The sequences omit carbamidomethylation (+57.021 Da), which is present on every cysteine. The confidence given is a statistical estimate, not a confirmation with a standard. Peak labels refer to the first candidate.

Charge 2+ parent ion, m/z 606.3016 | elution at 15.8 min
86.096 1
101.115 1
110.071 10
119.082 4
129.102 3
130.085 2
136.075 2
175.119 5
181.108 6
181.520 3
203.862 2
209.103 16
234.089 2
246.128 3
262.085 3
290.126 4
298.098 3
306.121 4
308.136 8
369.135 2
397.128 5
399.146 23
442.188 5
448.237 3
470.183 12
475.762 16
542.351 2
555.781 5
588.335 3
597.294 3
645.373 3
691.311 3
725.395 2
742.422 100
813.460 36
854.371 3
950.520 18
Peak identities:
y1	175.119
y7	645.373
y8	742.422
y9	813.460
y10	950.520
y10++	475.762
y11++	555.781
b2	262.085
b3	399.146
b4	470.183
y8-NH3	725.395
a2	234.089
a4	442.188
precursor-H2O++	597.294
int. HA-CO	181.108
int. HA	209.103
int. CH	298.098
int. CHA	369.135
imm. L/I	86.096
imm. H	110.071
Peptide call: TCHAPSAALGAR (confident)
Mods: only the fixed ones
Molecular formula: C49H82N18O16S
Monoisotopic mass: 1210.5877 Da
Error: +0.8 ppm
Bond coverage: 6 of 11
Source protein: Uncharacterized protein (TGME49_287180, S8F8A7)
Residues: 709-720
Neutral mass: 1210.589 Da
Order not shown by the fragments: S6-A11

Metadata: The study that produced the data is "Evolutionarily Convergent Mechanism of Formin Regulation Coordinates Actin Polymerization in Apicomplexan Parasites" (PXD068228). The sample analysed here came from Toxoplasma gondii ME49. The sample: strain: ME49; extract: in-gel tryptic digest. The sample was digested using trypsin. Acquisition was done on Orbitrap Eclipse.